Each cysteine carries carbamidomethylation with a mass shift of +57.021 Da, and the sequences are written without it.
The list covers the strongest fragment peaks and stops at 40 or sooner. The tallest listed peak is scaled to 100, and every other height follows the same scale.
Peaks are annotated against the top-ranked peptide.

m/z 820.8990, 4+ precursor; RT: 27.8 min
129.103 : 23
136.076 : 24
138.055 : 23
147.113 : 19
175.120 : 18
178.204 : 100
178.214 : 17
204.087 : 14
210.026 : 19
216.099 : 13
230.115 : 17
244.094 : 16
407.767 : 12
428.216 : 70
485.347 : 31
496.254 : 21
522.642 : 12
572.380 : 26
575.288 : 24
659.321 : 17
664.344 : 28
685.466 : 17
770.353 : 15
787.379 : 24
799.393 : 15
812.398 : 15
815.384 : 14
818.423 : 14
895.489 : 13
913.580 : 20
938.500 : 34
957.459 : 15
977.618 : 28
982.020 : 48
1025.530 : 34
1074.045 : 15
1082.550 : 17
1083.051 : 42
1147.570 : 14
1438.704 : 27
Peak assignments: 129.103 (y1-H2O), 136.076 (imm Y), 147.113 (y1), 230.115 (b2), 485.347 (y4), 496.254 (b4), 572.380 (y5), 659.321 (b5), 685.466 (y6), 770.353 (b6-NH3), 787.379 (b6), 913.580 (y8), 938.500 (y17++), 982.020 (y18++), 1025.530 (y19++), 1074.045 (y20-NH3++), 1082.550 (y20++), 1083.051 (y20++ isotope)
Ranking: {"TQH(+15.99)LYQSNENSSSSSICKDNADLLSPLKK": "weak"}
Observed mass: 3279.567 Da

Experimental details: The sample was taken from Homo sapiens. Sample conditions: material: cells; genotype: overexpression of Flag-tagged SETD5 and OGT; treatment: Thiamet-G (OGA inhibitor); extract: anti-FLAG immunoprecipitation, SETD5 gel band in-gel tryptic digest. The digestion used trypsin. MS2 spectra: HCD, acquired on Orbitrap Fusion Lumos.